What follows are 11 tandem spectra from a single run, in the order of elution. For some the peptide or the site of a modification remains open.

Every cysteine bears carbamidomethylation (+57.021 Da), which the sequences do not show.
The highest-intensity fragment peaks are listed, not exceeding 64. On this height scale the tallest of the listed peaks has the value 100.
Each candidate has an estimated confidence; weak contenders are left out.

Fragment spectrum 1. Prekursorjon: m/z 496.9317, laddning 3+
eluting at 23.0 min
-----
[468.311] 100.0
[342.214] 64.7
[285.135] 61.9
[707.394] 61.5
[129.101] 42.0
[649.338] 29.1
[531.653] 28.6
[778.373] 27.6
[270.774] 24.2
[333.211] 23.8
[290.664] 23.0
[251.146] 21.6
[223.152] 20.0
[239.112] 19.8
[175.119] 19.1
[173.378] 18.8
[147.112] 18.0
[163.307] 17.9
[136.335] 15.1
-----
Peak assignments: none
Proposed peptide: no peptide assigned

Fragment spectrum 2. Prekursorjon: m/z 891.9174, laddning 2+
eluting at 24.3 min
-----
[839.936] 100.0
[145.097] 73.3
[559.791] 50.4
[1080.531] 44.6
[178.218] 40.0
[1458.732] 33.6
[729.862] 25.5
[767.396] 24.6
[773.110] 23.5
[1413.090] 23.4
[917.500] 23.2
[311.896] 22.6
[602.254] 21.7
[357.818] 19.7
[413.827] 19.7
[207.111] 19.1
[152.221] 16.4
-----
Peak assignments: none
Proposed peptide: unknown

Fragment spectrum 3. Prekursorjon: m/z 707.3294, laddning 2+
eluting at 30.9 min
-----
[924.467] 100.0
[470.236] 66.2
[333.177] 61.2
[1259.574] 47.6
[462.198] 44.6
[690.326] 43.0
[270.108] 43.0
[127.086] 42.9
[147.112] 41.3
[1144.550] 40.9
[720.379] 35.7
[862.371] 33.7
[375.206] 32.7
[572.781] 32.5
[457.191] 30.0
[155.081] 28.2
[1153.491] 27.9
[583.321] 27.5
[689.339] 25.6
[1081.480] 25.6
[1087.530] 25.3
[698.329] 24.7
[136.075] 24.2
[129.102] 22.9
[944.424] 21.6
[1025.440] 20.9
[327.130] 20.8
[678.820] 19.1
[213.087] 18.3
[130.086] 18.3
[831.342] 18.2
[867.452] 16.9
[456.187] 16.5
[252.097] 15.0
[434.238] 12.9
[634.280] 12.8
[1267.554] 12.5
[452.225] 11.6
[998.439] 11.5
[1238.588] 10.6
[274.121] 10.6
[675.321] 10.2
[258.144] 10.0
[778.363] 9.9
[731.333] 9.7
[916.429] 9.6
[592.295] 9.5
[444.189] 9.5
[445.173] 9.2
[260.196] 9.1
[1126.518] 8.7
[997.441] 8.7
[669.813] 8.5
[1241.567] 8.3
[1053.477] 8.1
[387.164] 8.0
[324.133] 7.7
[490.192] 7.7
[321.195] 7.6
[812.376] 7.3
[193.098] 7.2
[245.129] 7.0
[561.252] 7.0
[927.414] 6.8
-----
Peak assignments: none
Proposed peptide: none found

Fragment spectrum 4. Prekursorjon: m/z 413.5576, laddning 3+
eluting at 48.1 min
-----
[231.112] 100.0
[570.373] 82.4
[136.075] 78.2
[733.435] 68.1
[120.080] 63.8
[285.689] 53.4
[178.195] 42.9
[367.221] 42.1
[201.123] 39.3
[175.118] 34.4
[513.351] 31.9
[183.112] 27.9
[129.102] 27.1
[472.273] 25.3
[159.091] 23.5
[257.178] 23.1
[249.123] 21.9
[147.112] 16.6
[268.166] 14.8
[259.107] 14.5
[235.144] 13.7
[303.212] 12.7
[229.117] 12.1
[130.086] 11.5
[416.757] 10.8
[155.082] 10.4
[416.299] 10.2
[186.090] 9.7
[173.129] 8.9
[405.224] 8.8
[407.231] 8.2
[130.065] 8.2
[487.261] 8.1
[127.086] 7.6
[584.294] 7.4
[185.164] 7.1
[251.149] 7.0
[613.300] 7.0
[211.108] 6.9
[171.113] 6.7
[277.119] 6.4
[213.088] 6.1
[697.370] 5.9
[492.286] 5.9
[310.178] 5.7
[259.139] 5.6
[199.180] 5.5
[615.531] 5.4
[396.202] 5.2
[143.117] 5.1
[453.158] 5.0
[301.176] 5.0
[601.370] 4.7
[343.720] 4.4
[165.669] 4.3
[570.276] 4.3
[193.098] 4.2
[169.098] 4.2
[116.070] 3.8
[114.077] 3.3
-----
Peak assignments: none
Proposed peptide: not identified

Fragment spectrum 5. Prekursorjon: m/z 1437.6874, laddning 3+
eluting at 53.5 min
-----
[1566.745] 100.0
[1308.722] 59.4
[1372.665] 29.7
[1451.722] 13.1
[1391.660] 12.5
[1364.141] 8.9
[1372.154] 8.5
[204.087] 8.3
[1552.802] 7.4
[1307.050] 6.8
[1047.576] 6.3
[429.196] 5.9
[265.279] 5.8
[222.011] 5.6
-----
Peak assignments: none
Proposed peptide: none found

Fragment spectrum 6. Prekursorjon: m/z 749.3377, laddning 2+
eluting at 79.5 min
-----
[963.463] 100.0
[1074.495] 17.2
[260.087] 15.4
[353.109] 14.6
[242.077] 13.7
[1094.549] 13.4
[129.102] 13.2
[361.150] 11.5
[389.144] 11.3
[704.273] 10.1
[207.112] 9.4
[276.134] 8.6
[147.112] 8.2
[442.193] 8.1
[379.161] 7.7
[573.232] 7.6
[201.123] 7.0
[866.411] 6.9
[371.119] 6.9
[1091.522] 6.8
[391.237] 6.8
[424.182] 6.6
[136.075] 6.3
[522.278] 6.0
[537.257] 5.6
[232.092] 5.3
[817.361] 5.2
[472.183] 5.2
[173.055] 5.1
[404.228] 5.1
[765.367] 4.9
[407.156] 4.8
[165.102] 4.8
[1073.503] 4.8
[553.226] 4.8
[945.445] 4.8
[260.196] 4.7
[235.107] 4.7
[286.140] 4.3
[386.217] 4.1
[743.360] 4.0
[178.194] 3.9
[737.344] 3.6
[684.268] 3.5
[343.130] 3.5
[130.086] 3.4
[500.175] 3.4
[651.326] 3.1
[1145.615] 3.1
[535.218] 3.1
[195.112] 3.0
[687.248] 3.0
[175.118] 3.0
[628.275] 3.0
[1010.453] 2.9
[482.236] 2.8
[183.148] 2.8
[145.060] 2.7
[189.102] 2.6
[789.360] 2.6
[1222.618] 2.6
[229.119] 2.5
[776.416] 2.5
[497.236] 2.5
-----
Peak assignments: none
Proposed peptide: none found

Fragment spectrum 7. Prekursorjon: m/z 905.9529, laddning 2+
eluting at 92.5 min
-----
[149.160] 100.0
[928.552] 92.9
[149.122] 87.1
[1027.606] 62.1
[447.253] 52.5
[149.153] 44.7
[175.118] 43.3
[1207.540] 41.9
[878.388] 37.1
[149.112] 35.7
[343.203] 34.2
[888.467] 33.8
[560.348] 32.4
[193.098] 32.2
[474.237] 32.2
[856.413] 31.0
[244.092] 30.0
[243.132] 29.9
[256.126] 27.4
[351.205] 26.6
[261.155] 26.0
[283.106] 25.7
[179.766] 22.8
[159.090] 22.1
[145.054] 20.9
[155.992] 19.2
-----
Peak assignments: none
Proposed peptide: unidentified

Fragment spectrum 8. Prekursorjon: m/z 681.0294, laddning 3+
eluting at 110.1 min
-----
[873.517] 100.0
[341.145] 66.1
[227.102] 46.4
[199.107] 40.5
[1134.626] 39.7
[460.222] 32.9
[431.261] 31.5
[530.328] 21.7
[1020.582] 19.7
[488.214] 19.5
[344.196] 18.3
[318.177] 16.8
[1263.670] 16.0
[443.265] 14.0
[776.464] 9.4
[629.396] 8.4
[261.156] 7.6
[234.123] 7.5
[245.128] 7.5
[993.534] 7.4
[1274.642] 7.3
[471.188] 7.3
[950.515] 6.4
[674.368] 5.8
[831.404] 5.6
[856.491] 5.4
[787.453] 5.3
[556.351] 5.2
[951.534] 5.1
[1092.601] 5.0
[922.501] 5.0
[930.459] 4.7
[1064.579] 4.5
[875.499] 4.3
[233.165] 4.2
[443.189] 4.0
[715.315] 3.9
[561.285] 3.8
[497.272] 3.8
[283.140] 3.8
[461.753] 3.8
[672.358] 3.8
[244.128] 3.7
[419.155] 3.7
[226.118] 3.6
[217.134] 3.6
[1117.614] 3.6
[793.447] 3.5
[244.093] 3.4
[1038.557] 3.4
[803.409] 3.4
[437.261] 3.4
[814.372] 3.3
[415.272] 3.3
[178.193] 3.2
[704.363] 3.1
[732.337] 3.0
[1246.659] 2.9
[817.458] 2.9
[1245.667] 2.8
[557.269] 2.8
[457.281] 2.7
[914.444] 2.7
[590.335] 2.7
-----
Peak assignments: none
Proposed peptide: none found

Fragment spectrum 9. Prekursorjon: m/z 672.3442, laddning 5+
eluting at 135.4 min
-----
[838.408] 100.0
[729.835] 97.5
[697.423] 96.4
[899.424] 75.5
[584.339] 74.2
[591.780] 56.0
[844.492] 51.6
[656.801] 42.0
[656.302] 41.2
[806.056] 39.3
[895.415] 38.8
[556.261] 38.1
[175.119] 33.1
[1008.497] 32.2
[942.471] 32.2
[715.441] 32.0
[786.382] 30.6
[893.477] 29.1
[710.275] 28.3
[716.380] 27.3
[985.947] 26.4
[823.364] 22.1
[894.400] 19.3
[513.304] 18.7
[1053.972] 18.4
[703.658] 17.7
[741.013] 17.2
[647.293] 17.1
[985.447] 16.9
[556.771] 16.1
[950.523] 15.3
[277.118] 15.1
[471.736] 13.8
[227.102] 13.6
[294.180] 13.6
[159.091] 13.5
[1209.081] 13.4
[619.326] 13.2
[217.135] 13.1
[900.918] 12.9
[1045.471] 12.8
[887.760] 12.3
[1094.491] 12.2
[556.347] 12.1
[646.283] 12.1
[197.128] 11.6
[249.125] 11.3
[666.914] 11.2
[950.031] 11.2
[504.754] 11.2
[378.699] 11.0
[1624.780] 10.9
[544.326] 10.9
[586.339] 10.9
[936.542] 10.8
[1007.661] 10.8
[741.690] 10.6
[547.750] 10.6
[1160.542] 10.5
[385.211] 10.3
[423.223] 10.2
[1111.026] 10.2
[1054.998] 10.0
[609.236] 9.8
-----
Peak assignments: none
Proposed peptide: no peptide assigned
Seems to contain ions of: VAHMMPDILLALTDDM(ox)GR [z=3] - y1 175.119, y6 710.275, y7 823.364, y8 894.400, b8 895.415, b9 1008.497

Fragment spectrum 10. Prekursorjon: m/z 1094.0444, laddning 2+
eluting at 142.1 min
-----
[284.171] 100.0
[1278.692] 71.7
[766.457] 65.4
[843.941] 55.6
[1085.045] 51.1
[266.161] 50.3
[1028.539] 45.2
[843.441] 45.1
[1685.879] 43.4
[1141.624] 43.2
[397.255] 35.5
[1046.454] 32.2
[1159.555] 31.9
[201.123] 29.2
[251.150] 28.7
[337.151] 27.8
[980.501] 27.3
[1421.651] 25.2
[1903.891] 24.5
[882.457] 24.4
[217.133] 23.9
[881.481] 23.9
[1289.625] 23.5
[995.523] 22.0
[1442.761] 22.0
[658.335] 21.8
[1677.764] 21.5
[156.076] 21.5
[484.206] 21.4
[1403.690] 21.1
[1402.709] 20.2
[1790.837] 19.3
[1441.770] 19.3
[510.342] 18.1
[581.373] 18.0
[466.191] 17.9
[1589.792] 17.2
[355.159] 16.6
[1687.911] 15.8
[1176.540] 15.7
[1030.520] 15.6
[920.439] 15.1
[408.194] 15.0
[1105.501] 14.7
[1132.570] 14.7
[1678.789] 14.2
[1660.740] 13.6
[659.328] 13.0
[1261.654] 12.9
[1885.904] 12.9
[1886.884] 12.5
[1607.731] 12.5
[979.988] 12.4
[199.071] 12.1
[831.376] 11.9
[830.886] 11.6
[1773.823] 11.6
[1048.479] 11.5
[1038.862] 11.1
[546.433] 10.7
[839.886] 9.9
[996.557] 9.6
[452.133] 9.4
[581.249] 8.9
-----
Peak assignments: none
Proposed peptide: unidentified

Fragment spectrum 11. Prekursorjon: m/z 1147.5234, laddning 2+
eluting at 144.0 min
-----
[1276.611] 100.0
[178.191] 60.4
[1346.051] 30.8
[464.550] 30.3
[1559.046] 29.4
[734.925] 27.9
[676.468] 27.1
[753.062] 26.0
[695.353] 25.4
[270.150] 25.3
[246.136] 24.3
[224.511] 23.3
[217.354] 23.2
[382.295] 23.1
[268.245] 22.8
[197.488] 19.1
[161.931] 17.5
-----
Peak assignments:
- y10, 1276.611
Proposed peptide: ATFMYEQFPELMNMLWSR, probability 60%

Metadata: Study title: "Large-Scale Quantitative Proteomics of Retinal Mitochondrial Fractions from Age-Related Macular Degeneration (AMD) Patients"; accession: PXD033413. The sample analysed here came from Homo sapiens. Sample details: material: retinal pigment epithelium, organelle-enriched fraction; clinical group: early AMD (Minnesota Grading System stage 2). Peptides were generated by digestion with trypsin. Instrument of acquisition: Orbitrap Fusion Lumos.